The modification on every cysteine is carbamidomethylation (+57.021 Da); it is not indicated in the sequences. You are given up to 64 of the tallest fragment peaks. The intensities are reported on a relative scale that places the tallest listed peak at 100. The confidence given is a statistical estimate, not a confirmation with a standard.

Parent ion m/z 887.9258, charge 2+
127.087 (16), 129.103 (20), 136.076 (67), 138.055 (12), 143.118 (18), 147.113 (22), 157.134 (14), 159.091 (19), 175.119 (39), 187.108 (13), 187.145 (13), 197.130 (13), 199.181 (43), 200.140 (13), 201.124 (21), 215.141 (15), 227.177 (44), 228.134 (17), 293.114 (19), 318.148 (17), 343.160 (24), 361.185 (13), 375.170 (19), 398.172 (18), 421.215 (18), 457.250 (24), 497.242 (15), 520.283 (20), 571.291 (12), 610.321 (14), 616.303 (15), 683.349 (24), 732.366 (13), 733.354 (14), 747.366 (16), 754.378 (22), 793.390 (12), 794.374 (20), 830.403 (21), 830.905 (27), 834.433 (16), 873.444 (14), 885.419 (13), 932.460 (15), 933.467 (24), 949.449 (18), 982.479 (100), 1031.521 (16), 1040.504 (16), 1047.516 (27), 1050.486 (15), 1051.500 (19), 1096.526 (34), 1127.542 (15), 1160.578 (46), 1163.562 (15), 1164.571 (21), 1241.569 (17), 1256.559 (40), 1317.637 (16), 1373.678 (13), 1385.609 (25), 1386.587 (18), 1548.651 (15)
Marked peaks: y1-18 (129.10) | immonium Y (136.08) | y1 (147.11) | a2 (199.18) | b2 (227.18) | y3 (421.22) | y4 (520.28) | y5 (683.35) | y6 (754.38) | y7 (885.42) | y8 (982.48) | y9 (1096.53) | y10 (1256.56) | y11 (1385.61) | y12 (1548.65)
Proposed peptide: LLYECNPMAYVME(me)K (0.85)
Theoretical neutral mass: 1773.8140 Da
Error: +13.0 ppm
Cleavages seen: 11 of 13
Source protein: Fructose-1,6-bisphosphatase 1 (FBP1, P09467)
Residues: 278-291
Taxon: Homo sapiens
Observed mass: 1773.837 Da
Residues whose order the peaks leave open: M12-E13

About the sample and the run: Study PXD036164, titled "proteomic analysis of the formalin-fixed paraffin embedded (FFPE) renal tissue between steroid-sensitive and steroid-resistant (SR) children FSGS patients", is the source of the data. Sample organism: Homo sapiens. Proteolytic enzyme: trypsin. Mass spectrometer Q Exactive HF, fragmentation HCD.